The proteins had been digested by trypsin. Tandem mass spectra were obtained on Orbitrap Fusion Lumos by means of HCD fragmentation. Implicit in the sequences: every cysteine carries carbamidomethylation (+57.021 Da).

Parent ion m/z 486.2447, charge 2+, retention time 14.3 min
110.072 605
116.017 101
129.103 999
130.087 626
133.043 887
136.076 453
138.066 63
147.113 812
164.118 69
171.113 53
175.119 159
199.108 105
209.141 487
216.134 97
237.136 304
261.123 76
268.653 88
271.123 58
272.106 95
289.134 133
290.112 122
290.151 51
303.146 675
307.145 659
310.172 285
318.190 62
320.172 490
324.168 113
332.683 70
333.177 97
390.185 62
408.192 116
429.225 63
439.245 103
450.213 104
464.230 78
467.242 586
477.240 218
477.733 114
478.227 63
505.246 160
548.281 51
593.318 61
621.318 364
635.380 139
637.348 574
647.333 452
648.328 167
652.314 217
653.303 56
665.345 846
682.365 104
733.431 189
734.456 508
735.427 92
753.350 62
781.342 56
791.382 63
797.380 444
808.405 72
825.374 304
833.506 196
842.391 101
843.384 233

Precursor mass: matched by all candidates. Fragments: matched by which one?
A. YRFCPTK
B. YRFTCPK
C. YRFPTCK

Answer: C (YRFPTCK). Count the b and y ions that match: 7 for A, 7 for B and 10 for C.

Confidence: 99%
Annotated peaks:
129.103: y1-H2O
133.043: Imm-C(cam)
665.345: b5
147.113: y1
303.146: b2-NH3
307.145: y2
130.087: y1-NH3
467.242: b3
637.348: a5
320.172: b2
136.076: Imm-Y
647.333: b5-H2O
797.380: a6
825.374: b6
477.240: prec-H2O^2
652.314: y5
505.246: y4
289.134: y2-H2O
408.192: y3
477.733: prec-NH3^2
324.168: b5-H2O^2
199.108: internal PT
450.213: b3-NH3
439.245: a3
333.177: b5^2
791.382: y6-NH3
390.185: y3-H2O
171.113: internal PT-CO